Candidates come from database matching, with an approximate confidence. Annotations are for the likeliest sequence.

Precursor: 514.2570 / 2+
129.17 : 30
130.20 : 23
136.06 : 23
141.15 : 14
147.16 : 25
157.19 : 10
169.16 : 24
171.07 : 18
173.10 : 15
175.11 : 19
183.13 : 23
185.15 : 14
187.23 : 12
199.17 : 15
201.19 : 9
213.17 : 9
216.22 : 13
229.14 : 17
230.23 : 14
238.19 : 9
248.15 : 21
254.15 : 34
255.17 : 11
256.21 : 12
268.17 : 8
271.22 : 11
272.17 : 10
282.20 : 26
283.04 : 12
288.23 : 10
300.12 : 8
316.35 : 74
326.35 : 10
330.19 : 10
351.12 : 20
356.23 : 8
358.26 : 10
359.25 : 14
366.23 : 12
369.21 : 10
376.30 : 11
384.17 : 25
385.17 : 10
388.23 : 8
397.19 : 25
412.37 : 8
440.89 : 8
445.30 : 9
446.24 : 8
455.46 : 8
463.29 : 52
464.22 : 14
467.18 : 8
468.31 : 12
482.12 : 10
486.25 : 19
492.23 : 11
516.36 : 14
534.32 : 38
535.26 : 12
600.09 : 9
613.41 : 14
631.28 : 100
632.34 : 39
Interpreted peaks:
147.16 → y1 +K
248.15 → y2 +T
376.30 → y3 +Q
463.29 → y4 +S
534.32 → y5 +A
631.28 → y6 +P
316.35 → y6(2+)
169.16 → b2 +[-17.0265]-QG
282.20 → b3 +L
397.19 → b4 +D
129.17 → y1-18
358.26 → y3-18
359.25 → y3-17
445.30 → y4-18
141.15 → a2
254.15 → a3
369.21 → a4
464.22 → y4 isotope
535.26 → y5 isotope
632.34 → y6 isotope
Top hit: [-17.0265]-QGLDPASQTK (0.99)
Modifications: ammonia loss on the N-terminus
Formula: C43H70N12O17
Calculated monoisotopic mass: 1026.4982 Da
Bonds covered: 8 of 9
Source protein: Kinesin light chain 2 (Klc2, O88448)
Protein positions: 479-488
Observed mass: 1026.499 Da
Residues whose order the peaks leave open: Q1-G2

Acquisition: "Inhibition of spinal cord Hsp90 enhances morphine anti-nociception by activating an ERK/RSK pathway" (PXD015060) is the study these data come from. Taxon: Mus musculus. Recorded for this sample: material: spinal cord lysate; extract: SDS-PAGE gel slice, in-gel trypsin digest. Acquisition instrument: Orbitrap Fusion Lumos. Fragment tolerance: 0.5 m/z.